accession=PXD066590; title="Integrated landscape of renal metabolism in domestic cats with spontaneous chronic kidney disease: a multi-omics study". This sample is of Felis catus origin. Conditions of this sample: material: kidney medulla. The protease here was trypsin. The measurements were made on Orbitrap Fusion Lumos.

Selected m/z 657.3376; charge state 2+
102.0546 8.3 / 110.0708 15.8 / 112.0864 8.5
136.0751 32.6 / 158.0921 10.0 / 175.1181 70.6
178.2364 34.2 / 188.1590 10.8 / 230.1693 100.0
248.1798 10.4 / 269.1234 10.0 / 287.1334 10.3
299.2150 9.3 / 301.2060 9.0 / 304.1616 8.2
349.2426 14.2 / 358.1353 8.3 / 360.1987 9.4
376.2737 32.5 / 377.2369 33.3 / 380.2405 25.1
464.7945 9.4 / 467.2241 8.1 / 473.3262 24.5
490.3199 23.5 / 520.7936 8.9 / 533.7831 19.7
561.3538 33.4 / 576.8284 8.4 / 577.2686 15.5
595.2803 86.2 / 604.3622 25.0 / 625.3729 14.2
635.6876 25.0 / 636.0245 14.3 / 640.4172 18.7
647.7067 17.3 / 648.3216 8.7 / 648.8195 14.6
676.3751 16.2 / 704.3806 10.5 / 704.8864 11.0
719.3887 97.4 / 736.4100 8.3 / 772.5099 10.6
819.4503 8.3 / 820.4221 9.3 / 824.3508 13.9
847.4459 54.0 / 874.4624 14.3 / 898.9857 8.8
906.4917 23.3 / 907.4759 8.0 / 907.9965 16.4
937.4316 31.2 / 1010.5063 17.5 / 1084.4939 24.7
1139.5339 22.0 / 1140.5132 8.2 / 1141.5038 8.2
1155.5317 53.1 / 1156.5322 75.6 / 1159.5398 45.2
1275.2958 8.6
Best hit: [TMT6plex]-FINDQYER [very strong]
Modified residues: a TMT 6/10/11-plex tag on the N-terminus
Molecular formula: C56[13C]4H89N14[15N]O18
Calculated mass: 1312.6615 Da
Explained intensity: 48%
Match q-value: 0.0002
Stretches of unproven order: none
Peaks accounted for:
102.0546 8.3 = E immonium / 110.0708 15.8 = unassigned / 112.0864 8.5 = R-NH3 immonium
136.0751 32.6 = Y immonium / 158.0921 10.0 = y1-NH3+ / 175.1181 70.6 = y1+
178.2364 34.2 = unassigned / 188.1590 10.8 = unassigned / 230.1693 100.0 = intact tag
248.1798 10.4 = unassigned / 269.1234 10.0 = unassigned / 287.1334 10.3 = y2-NH3+
299.2150 9.3 = unassigned / 301.2060 9.0 = unassigned / 304.1616 8.2 = y2+
349.2426 14.2 = a1+ / 358.1353 8.3 = internal NDQ / 360.1987 9.4 = unassigned
376.2737 32.5 = unassigned / 377.2369 33.3 = b1+ / 380.2405 25.1 = unassigned
464.7945 9.4 = unassigned / 467.2241 8.1 = y3+ / 473.3262 24.5 = unassigned
490.3199 23.5 = b2+ / 520.7936 8.9 = unassigned / 533.7831 19.7 = unassigned
561.3538 33.4 = unassigned / 576.8284 8.4 = unassigned / 577.2686 15.5 = y4-H2O+
595.2803 86.2 = y4+ / 604.3622 25.0 = b3+ / 625.3729 14.2 = unassigned
635.6876 25.0 = unassigned / 636.0245 14.3 = unassigned / 640.4172 18.7 = unassigned
647.7067 17.3 = unassigned / 648.3216 8.7 = unassigned / 648.8195 14.6 = p-NH3++
676.3751 16.2 = unassigned / 704.3806 10.5 = unassigned / 704.8864 11.0 = unassigned
719.3887 97.4 = b4+ / 736.4100 8.3 = unassigned / 772.5099 10.6 = unassigned
819.4503 8.3 = a5+ / 820.4221 9.3 = unassigned / 824.3508 13.9 = y6+
847.4459 54.0 = b5+ / 874.4624 14.3 = unassigned / 898.9857 8.8 = unassigned
906.4917 23.3 = unassigned / 907.4759 8.0 = unassigned / 907.9965 16.4 = unassigned
937.4316 31.2 = y7+ / 1010.5063 17.5 = b6+ / 1084.4939 24.7 = unassigned
1139.5339 22.0 = unassigned / 1140.5132 8.2 = unassigned / 1141.5038 8.2 = unassigned
1155.5317 53.1 = unassigned / 1156.5322 75.6 = unassigned / 1159.5398 45.2 = unassigned
1275.2958 8.6 = unassigned